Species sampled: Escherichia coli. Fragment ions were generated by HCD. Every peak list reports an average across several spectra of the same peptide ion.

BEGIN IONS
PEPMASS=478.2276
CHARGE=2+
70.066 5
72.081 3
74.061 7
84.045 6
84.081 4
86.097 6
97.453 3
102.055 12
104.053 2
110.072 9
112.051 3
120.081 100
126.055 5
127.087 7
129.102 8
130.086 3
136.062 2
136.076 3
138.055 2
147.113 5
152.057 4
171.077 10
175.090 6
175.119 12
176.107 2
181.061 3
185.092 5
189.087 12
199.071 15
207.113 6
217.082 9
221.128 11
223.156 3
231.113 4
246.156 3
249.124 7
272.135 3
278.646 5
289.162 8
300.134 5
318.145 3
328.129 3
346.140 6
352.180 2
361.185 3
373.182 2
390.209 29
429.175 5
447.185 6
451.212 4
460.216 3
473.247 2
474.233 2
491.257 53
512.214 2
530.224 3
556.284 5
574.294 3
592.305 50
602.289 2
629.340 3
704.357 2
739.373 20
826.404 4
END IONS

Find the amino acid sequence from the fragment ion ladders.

For precursor m/z 478.2276 and charge 2+: neutral mass 954.441 Da.

Start at 19.018 (water plus a proton) and follow the y series from the C-terminus:
y1 175.119: +156.101 = R
y2 289.162: +114.043 = N
y3 390.209: +101.047 = T
y4 491.257: +101.048 = T
y5 592.305: +101.048 = T
y6 739.373: +147.068 = F
y7 826.404: +87.031 = S
Remainder from the last y ion to MH+: 129.04 = E

We match the spectrum to ESFTTTNR, calculated mass 954.441 Da.

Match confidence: 99%
Identified fragments:
mz,ion
74.06,imm. T
84.05,imm. E-H2O
102.06,a1
120.08,imm. F
175.12,y1
189.09,a2
199.07,b2-H2O
217.08,b2
221.13,internal FT-CO
231.11,internal FT-H2O
249.12,internal FT
272.14,y2-NH3
289.16,y2
346.14,b3-H2O
361.19,y6-H2O++
373.18,y3-NH3
390.21,y3
447.19,b4-H2O
451.21,internal FTTT
473.25,y4-H2O
474.23,y4-NH3
491.26,y4
574.29,y5-H2O
592.31,y5
739.37,y6
826.40,y7